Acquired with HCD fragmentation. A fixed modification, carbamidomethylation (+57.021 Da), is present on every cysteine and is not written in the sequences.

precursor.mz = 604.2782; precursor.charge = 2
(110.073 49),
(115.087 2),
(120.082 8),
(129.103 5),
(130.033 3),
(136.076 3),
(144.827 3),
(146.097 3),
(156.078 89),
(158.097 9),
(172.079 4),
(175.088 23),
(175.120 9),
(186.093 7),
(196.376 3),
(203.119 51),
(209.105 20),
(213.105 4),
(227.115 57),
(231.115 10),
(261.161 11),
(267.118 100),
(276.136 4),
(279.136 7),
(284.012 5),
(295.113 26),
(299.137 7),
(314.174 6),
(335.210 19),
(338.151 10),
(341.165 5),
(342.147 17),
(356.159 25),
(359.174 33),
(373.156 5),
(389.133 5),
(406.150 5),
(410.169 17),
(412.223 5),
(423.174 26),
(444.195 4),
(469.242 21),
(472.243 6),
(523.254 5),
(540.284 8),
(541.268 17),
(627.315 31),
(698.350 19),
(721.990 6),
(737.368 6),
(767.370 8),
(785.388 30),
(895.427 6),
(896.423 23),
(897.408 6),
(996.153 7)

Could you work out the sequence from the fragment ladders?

A neutral mass of 1206.542 Da follows from the precursor at m/z 604.2782 with charge 2+.

y series (read from the C-terminus; start 19.018, water plus a proton):
y1 156.078: +137.060 = H
y2 227.115: +71.037 = A
y3 356.159: +129.044 = E
y4 469.242: +113.083 = L/I
y5 540.284: +71.042 = A
y6 627.315: +87.031 = S
y7 698.350: +71.035 = A
y8 785.388: +87.038 = S
Last y ion to MH+: 422.16 = an unread stretch

b-ion series, N-terminus onward, starting at 1.007 (a proton):
b2 295.113: +294.106 = a gap that could be F + M(+15.99), or M + Y
b3 423.174: +128.061 = Q

These singly charged ions give only part of the sequence: [294.106 Da]QSASALEAH. L stands for leucine or isoleucine, which have the same mass.

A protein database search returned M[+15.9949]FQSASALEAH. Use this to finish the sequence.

The gap of 294.106 is M[+15.9949]F, calculated 294.104.
Calculated mass 1206.534 Da; observed 1206.542 Da.

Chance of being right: 0.99
Assigned peaks: imm(H) (110.073), imm(F) (120.082), y1 (156.078), y2-H2O (209.105), y2 (227.115), b2-CH4SO (231.115), a2 (267.118), internal FQ (276.136), b2 (295.113), internal ALE (314.174), y3-H2O (338.151), y3 (356.159), b3-CH4SO (359.174), b3-NH3 (406.150), b3 (423.174), y4 (469.242), y5 (540.284), y6 (627.315), y7 (698.350), y8-H2O (767.370), y8 (785.388), y9-H2O (895.427), y9-NH3 (896.423)